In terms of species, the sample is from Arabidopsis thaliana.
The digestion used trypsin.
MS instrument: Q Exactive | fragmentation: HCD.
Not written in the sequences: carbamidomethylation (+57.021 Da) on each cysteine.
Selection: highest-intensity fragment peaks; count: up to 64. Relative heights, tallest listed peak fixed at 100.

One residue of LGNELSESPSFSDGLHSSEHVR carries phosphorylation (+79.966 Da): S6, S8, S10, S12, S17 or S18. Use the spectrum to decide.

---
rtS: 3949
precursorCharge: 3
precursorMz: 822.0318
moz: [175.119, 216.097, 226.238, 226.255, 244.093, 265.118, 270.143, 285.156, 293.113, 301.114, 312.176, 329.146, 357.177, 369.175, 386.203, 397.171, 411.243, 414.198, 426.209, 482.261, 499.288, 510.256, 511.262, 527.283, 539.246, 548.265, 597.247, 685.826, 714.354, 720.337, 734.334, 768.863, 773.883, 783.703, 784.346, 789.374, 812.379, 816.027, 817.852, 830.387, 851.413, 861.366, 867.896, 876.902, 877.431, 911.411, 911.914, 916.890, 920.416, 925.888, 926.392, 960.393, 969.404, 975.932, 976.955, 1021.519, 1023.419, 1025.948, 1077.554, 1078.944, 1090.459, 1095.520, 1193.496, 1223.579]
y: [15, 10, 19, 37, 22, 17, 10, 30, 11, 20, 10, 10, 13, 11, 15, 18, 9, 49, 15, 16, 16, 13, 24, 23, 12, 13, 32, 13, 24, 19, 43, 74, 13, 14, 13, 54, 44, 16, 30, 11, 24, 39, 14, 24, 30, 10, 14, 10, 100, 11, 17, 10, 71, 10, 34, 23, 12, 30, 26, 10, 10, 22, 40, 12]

There is a fit between y_14++ at 817.852 and b_8 at 830.387 and S10, and none between y_14++ at 817.852 and b_8 at 830.387 and S8. Ion evidence (y_12++ at 685.826 and y_11 at 1223.579) fits S10, not S12. Ion(s) y_14++ at 817.852, y_15++ at 861.366 and y_16++ at 925.888: match for S10, no match for S6. S10 is the modified position, so the peptide reads LGNELSESPS(ph)FSDGLHSSEHVR.

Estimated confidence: secure, 98%
Fragment matches:
175.119  y_1
216.097  NE-CO internal
244.093  NE internal
285.156  b_3
301.114  GNE internal
357.177  NEL internal
386.203  a_4
397.171  b_4-NH3
411.243  y_3
414.198  b_4
426.209  y_7++
499.288  a_5
510.256  b_5-NH3
511.262  y_9++
527.283  b_5
685.826  y_12++
714.354  y_6
720.337  y_13-H3PO4++
768.863  y_14-H3PO4++
789.374  parent-H3PO4+++
812.379  b_8-H2O
816.027  parent-H2O+++
817.852  y_14++
830.387  b_8
851.413  y_7
861.366  y_15++
876.902  y_16-H3PO4++
916.890  y_16-H2O++
920.416  y_17-H3PO4++
925.888  y_16++
926.392  y_16++ isotope
960.393  y_17-H2O++
969.404  y_17++
976.955  y_18-H3PO4++
1021.519  y_9
1025.948  y_18++
1090.459  y_19++
1223.579  y_11